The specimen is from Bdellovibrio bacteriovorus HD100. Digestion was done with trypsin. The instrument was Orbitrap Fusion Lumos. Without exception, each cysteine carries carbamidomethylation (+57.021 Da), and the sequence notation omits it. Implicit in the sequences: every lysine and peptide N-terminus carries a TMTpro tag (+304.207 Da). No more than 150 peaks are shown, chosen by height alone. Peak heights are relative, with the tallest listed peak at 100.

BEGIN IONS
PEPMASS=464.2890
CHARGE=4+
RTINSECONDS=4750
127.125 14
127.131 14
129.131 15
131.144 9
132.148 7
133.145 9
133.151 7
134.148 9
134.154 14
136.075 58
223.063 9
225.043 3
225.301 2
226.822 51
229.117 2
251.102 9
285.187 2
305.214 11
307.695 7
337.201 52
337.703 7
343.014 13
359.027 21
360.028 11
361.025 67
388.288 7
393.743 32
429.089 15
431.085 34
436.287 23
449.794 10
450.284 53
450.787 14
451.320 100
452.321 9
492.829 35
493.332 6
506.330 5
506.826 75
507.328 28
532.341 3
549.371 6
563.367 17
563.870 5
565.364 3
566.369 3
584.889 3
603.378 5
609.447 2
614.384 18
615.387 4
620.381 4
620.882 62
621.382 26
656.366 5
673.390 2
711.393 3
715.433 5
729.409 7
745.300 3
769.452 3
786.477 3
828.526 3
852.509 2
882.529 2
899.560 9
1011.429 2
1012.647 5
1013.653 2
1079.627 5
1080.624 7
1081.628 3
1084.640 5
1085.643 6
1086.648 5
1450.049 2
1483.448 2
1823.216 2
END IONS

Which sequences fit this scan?
RPDLILLDYK [0.99]

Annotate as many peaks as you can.
451.320: y1; 614.384: y2; 307.695: y2++; 729.409: y3; 673.390: b3; 337.201: b3++; 786.477: b4; 393.743: b4++; 899.560: b5; 450.284: b5++; 1012.647: b6; 506.826: b6++; 563.367: b7++; 620.882: b8++; 711.393: y3-H2O; 656.366: b3-NH3; 769.452: b4-NH3; 882.529: b5-NH3; 229.117: internal DL; 136.075: immonium Y; 305.214: tag ion; 127.125: tag reporter; 127.131: tag reporter; 129.131: tag reporter; 131.144: tag reporter; 132.148: tag reporter; 133.145: tag reporter; 133.151: tag reporter; 134.148: tag reporter; 134.154: tag reporter; 337.703: b3++ isotope; 450.787: b5++ isotope; 452.321: y1 isotope; 507.328: b6++ isotope; 563.870: b7++ isotope; 615.387: y2 isotope; 621.382: b8++ isotope; 1013.653: b6 isotope

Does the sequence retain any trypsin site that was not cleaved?
No, none.

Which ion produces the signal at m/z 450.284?
The ion at m/z 450.284 is b5++, corresponding to the first 5 residues (RPDLI), charge 2+.

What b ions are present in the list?
b3, b4, b5, b6, b7 and b8.